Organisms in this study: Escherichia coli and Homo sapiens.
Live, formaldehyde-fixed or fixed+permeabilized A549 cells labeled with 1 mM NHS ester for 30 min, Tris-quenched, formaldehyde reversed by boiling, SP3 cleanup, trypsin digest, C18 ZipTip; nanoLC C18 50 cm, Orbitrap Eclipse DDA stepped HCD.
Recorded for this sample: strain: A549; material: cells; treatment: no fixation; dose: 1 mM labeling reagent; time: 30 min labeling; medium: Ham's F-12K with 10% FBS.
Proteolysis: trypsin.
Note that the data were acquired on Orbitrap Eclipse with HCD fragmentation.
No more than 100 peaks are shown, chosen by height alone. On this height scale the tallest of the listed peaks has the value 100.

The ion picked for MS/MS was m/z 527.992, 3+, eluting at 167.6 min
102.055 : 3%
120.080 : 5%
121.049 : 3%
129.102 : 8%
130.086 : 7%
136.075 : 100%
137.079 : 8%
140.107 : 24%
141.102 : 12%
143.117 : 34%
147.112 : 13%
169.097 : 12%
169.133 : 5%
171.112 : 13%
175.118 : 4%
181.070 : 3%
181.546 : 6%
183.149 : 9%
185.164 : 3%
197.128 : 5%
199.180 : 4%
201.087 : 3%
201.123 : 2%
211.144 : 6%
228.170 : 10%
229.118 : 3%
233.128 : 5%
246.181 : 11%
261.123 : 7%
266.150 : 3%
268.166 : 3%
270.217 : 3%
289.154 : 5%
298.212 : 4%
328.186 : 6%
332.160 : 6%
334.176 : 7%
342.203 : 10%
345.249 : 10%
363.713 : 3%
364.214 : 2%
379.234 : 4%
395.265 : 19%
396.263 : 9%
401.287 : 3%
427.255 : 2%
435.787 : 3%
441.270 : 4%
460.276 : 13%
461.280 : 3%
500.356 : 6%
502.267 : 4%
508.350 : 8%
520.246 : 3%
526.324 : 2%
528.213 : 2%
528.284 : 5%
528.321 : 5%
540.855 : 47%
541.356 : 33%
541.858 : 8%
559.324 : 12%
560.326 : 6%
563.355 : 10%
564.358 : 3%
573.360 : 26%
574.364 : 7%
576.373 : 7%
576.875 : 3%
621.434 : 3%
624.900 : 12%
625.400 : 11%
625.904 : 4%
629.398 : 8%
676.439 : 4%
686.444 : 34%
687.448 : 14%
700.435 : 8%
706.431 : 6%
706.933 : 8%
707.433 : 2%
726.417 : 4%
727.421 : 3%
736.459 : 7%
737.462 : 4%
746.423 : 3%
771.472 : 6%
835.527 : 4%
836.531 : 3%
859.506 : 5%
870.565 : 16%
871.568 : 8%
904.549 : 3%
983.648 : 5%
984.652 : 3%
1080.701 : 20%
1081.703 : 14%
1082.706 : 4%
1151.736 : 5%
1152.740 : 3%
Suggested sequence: GLYPAPLK(+56.03)IIDVVK, 0.90
Formula: C77H128N16O19 | Matched intensity: 80% | Bonds covered: 12 of 13 | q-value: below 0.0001 | Protein: Trifunctional enzyme subunit alpha, mitochondrial (HADHA, P40939) | Species: Homo sapiens | Residues whose order the peaks leave open: G1-L2
Fragment matches:
y1-H2O: 129.102
y1-NH3: 130.086
immonium Y: 136.075
immonium Y isotope: 137.079
int PA-CO: 141.102
a2: 143.117
y1: 147.112
int PA: 169.097
b2: 171.112
int PL-CO: 183.149
int ID-CO: 201.123
int PL: 211.144
y2-H2O: 228.170
int ID: 229.118
int YP-CO: 233.128
y2: 246.181
int YP: 261.123
int PAP: 266.150
int LK(+56.03)-CO: 270.217
int LK(+56.03): 298.212
int IDV: 328.186
int YPA: 332.160
b3: 334.176
int IID: 342.203
y3: 345.249
int PAPL: 379.234
int PLK(+56.03): 395.265
int IDVV: 427.255
y7++: 435.787
int IIDV: 441.270
y4: 460.276
y4 isotope: 461.280
b5: 502.267
int PLK(+56.03)I: 508.350
int K(+56.03)IID: 526.324
y9++: 540.855
y9++ isotope: 541.356
y9++ 2nd isotope: 541.858
int PAPLK(+56.03): 563.355
int PAPLK(+56.03) isotope: 564.358
y5: 573.360
y5 isotope: 574.364
y10++: 576.373
y10++ isotope: 576.875
int PLK(+56.03)II: 621.434
y11++: 624.900
y11++ isotope: 625.400
y11++ 2nd isotope: 625.904
int PAPLK(+56.03)I: 676.439
y6: 686.444
y6 isotope: 687.448
y12++: 706.431
y12++ isotope: 706.933
y12++ 2nd isotope: 707.433
int PLK(+56.03)IID: 736.459
int PLK(+56.03)IID isotope: 737.462
y7: 870.565
y7 isotope: 871.568
y8: 983.648
y8 isotope: 984.652
y9: 1080.701
y9 isotope: 1081.703
y9 2nd isotope: 1082.706
y10: 1151.736
y10 isotope: 1152.740